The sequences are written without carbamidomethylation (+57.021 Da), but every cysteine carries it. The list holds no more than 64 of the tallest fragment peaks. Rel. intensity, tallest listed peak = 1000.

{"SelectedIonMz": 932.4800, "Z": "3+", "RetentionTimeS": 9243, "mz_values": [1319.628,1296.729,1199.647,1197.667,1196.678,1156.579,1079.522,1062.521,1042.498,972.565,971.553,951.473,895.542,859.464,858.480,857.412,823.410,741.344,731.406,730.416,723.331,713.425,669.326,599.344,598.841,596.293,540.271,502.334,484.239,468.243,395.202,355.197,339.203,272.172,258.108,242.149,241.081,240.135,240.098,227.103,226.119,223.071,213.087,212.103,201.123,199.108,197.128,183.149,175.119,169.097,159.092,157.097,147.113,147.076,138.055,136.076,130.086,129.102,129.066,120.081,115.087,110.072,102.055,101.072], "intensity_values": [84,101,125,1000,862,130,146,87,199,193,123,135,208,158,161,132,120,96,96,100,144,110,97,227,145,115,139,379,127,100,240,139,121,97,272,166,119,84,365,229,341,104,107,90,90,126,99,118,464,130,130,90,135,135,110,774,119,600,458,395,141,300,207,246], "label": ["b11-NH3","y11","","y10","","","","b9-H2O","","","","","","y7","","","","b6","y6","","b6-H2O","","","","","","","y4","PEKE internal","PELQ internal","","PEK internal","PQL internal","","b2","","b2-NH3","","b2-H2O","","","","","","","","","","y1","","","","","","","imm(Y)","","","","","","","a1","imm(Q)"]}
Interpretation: EQPEKEPELQQYVPQLQNN(deam)TILR, probability 25%; EQPEKEPELQ(deam)QYVPQLQNNTILR, probability 25%; EQPEKEPELQQ(deam)YVPQLQNNTILR, probability 25%; EQPEKEPELQQYVPQ(deam)LQNNTILR, probability 5%; none of these, probability 20%
These differ only in where the modification sits.

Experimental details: Sample source (organism): Homo sapiens. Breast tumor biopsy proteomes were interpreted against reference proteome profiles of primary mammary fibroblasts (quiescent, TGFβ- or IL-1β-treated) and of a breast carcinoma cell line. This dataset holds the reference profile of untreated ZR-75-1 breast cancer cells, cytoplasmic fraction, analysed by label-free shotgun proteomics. Conditions of this sample: strain: ZR-75-1; material: cultured breast cancer cells; health: breast carcinoma cell line; method: label-free LC-MS/MS, Q Exactive. Peptides were produced with trypsin as the protease. Fragmentation = HCD.